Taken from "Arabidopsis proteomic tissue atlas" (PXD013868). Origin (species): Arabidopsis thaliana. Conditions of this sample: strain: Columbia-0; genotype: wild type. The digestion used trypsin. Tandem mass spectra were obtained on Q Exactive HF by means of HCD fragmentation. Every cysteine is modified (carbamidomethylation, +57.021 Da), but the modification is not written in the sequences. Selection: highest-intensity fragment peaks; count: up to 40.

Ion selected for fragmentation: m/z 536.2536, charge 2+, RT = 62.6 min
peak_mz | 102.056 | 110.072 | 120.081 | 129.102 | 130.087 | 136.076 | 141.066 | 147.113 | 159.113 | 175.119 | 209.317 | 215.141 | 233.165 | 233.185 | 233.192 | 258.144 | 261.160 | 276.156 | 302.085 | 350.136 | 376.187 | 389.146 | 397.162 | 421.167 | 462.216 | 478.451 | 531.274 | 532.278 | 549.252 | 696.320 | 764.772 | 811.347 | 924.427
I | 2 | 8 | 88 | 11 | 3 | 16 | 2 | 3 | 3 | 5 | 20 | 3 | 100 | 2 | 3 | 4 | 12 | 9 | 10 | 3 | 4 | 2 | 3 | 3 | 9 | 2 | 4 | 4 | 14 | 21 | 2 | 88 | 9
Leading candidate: FIDFSGEEK (confidence 99%)
Theoretical neutral mass: 1070.4920 Da
Intensity explained: 81%
Precursor neutral mass: 1070.493 Da
Order not fixed by the main ion series: G6-E7
Annotated peaks:
102.056	Imm-E
120.081	Imm-F
129.102	y(1)-H2O
130.087	y(1)-NH3
147.113	y(1)
233.165	a(2)
258.144	y(2)-H2O
261.160	b(2)
276.156	y(2)
350.136	int(DFS)
376.187	b(3)
462.216	y(4)
549.252	y(5)
696.320	y(6)
811.347	y(7)
924.427	y(8)